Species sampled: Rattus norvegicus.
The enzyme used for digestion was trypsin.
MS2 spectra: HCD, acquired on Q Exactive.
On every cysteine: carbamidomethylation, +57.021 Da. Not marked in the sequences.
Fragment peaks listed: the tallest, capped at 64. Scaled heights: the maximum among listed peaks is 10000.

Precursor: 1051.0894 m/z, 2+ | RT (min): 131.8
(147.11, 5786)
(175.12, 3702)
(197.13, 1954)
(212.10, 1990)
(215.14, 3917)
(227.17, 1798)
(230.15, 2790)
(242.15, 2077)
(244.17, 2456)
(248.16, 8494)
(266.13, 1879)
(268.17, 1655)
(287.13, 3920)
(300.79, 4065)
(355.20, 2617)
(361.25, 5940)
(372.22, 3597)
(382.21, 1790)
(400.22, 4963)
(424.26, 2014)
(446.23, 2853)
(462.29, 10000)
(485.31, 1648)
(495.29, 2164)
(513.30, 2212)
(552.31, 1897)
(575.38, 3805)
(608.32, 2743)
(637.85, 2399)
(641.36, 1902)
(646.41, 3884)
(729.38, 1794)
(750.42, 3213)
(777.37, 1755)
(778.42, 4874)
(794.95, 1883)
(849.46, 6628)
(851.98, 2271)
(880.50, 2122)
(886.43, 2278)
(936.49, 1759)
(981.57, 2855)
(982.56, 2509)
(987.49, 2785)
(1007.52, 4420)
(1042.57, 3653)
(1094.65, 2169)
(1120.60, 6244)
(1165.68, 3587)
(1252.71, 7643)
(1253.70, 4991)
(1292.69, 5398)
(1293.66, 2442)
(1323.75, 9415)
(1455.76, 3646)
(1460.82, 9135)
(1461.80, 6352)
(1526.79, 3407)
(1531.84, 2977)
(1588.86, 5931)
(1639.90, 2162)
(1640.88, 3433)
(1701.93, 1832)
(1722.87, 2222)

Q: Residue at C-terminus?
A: K, lysine.

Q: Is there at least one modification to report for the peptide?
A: Nope.

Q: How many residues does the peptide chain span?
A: 22 residues.

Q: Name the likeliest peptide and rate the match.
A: ASAGLLGAHASAITAYALTLTK (firm)

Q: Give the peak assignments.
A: 147.11: y1, 197.13: int(IT-18), 212.10: b3-18, 215.14: int(IT), 227.17: int(LL), 230.15: y2-18, 242.15: int(AGL), 248.16: y2, 266.13: int(GAH), 287.13: b4, 361.25: y3, 372.22: a5, 382.21: b5-18, 400.22: b5, 462.29: y4, 485.31: a6, 495.29: b6-18, 513.30: b6, 552.31: b7-18, 575.38: y5, 637.85: b15-18(2+), 641.36: b8, 646.41: y6, 750.42: a9, 778.42: b9, 794.95: y16(2+), 849.46: b10, 880.50: y8, 936.49: b11, 981.57: y9, 1007.52: b12, 1042.57: parent-17(2+), 1094.65: y10, 1120.60: b13, 1165.68: y11, 1252.71: y12, 1292.69: b15, 1323.75: y13, 1455.76: b16, 1460.82: y14, 1526.79: b17, 1531.84: y15, 1588.86: y16, 1639.90: b18, 1701.93: y17

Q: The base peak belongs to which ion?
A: Peak at m/z 462.29, assigned y4: the last 4 residues (TLTK), charge 1+.

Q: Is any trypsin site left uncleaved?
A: None.